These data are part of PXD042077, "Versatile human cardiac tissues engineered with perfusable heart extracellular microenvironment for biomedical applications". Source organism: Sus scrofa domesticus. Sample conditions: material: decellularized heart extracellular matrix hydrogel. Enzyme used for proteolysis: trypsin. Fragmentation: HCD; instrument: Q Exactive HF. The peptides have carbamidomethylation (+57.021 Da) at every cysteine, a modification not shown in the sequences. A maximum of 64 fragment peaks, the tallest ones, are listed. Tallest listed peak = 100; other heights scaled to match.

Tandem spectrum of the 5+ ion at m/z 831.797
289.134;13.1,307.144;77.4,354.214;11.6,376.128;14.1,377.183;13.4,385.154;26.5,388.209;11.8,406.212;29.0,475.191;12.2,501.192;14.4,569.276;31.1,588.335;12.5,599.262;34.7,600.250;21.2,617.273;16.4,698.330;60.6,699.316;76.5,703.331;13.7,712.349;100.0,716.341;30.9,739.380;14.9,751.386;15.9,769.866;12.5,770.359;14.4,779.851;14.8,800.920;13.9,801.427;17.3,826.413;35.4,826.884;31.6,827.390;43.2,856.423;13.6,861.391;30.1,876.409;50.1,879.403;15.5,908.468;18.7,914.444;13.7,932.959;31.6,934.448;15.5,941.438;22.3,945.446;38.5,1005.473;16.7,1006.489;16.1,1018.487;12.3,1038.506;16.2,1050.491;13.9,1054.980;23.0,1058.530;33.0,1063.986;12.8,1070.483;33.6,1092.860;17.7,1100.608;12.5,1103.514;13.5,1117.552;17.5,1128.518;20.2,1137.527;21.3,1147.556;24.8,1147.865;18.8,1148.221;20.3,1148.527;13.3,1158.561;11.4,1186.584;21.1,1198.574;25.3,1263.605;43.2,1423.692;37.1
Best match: QLCTNVYYTVIHHPDGSGTFIVNDPQKEDSGLYVCK
Assignment confidence: secure
Mods: only the fixed ones; Monoisotopic mass: 4153.9514 Da; Matched intensity: 65%; Cleavages seen: 18 of 35; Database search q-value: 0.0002; Neutral mass: 4153.949 Da
Peak assignments: 712.349 = y12++, 307.144 = y2+, 699.316 = b6-NH3+, 698.330 = b6-H2O+, 1263.605 = y23++, 827.390 = y14++ M+1, 1423.692 = y12+, 826.413 = y7+, 599.262 = b5-H2O+, 1070.483 = y9+, 932.959 = y16++, 826.884 = y14++, 569.276 = y4+, 716.341 = b6+, 861.391 = b7-H2O+, 406.212 = y3+, 385.154 = b3-NH3+, 1198.574 = y10+, 941.438 = y8+, 1137.527 = b20-NH3++, 600.250 = b5-NH3+, 1092.860 = y29+++, 617.273 = b5+, 1038.506 = y28+++, 1006.489 = y17++, 879.403 = b7+, 739.380 = y6+, 376.128 = internal CTN, 377.183 = internal NVY, 289.134 = y2-H2O+, 1063.986 = b19-NH3++, 769.866 = y13++, 388.209 = internal IHH, 354.214 = internal PQK